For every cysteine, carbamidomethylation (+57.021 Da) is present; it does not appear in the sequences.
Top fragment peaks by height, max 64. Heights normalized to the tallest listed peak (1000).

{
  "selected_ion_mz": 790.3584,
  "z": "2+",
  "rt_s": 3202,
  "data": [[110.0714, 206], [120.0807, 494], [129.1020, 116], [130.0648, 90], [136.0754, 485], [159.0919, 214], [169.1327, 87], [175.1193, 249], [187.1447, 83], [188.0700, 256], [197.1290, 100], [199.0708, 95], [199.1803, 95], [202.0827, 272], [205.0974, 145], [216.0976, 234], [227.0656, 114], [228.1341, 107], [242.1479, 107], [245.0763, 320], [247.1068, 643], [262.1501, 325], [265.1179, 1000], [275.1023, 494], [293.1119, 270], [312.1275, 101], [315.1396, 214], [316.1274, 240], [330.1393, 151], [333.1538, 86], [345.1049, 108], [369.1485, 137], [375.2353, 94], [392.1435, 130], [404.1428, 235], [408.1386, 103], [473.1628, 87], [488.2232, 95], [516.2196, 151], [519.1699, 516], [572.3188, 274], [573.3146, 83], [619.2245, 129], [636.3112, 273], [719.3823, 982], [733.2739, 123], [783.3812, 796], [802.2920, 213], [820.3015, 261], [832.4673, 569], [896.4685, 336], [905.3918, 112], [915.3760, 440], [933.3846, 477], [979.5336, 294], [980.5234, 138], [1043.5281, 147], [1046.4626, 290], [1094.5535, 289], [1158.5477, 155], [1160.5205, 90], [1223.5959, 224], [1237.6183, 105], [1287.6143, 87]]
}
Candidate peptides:
1) EYEDFIFNM[Oxidation]ISR (secure, 99%)
Formula: C71H102N16O23S
Theoretical neutral mass: 1578.7024 Da
Error: -0.1 ppm
Matched intensity: 54%
Ions assigned: 265.12 is a2, 719.38 is y6-CH4SO, 783.38 is y6, 832.47 is y7-CH4SO, 519.17 is b4-H2O, 275.10 is b2-H2O, 120.08 is imm(F), 136.08 is imm(Y), 896.47 is y7, 262.15 is y2, 979.53 is y8-CH4SO, 1094.55 is y9-CH4SO, 636.31 is y5, 293.11 is b2, 175.12 is y1, 404.14 is b3-H2O, 1223.60 is y10-CH4SO, 1158.55 is y9, 1043.53 is y8, 392.14 is EDF internal, 408.14 is YED internal, 375.24 is y3, 1287.61 is y10

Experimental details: Protease: trypsin. Tandem mass spectra were obtained on Q Exactive by means of HCD fragmentation.